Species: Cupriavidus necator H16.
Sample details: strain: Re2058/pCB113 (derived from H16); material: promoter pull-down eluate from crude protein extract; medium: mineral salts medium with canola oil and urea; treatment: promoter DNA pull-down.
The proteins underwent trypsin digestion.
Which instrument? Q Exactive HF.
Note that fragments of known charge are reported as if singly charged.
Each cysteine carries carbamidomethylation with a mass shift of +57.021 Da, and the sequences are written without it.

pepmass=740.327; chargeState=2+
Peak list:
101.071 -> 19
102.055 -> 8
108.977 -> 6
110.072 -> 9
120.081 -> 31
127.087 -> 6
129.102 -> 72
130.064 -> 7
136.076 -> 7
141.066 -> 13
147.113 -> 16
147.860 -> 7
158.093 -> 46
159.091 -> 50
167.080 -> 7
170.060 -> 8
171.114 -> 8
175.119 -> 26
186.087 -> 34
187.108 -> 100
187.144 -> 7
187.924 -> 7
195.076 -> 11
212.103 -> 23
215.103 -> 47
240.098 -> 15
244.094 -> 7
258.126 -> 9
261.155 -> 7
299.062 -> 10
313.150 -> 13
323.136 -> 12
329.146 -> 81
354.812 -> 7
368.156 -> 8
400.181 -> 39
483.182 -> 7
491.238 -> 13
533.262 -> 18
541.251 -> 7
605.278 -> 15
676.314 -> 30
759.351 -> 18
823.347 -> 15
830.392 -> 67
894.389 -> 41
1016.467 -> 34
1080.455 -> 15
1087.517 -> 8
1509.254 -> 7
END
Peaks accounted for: a2 at 187.11, b3 at 329.15, y8-CH4SO at 830.39, imm(W) at 159.09, b2 at 215.10, y1-NH3 at 158.09, y8 at 894.39, b4 at 400.18, y9-CH4SO at 1016.47, int. NA at 186.09, y6 at 676.31, y1 at 175.12, y7-CH4SO at 759.35, y9 at 1080.46, y7 at 823.35, y5 at 605.28, y4 at 491.24
Possible peptides:
1. DVNAWAM[+15.9949]ANGCVR (confidence 99%)
Formula: C60H94N20O20S2; Backbone bonds with an ion: 9 of 12; Precursor neutral mass: 1478.639 Da; Residues the ladder does not order: D1-V2, G10-V12